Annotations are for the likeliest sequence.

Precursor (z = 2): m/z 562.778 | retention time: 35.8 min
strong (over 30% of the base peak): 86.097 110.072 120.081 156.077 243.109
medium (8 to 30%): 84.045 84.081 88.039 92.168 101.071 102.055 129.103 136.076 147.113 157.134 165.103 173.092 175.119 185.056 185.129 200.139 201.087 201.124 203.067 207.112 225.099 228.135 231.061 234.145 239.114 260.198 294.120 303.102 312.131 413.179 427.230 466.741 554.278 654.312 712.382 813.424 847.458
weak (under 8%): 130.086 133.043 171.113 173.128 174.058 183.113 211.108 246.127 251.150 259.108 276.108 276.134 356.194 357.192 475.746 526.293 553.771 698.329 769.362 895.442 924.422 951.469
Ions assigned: 156.077 y1 +H; 243.109 y2 +S; 356.194 y3 +L; 427.230 y4 +A; 526.293 y5 +V; 712.382 y6 +W; 813.424 y7 +T; 475.746 y8++ +H; 312.131 b3 +SSH; 413.179 b4 +T; 698.329 b6 +WV; 769.362 b7 +A; 225.099 y2-H2O; 466.741 y8-H2O++; 294.120 b3-H2O; 951.469 b9-H2O; 553.771 prec-H2O++; 157.134 internal AL-CO; 171.113 internal VA; 173.128 internal LS-CO; 183.113 internal LS-H2O; 185.129 internal AL; 201.124 internal LS; 239.114 internal HT; 357.192 internal WVA; 86.097 L/I immonium; 110.072 H immonium
Putative IDs:
  SSHTWVALSH - 0.99
Modifications: none; Formula: C50H73N15O15; Matched intensity: 52%; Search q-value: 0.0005; Protein match: Sodium/potassium-transporting ATPase subunit alpha-3 (Atp1a3, Q6PIC6); Location: 404-413; Measured neutral mass: 1123.541 Da; Order not fixed by the main ion series: none

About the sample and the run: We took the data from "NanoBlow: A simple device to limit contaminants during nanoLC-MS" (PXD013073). Derived from Mus musculus. The enzyme used for digestion was trypsin. Fragment spectra were generated by HCD and measured on Q Exactive.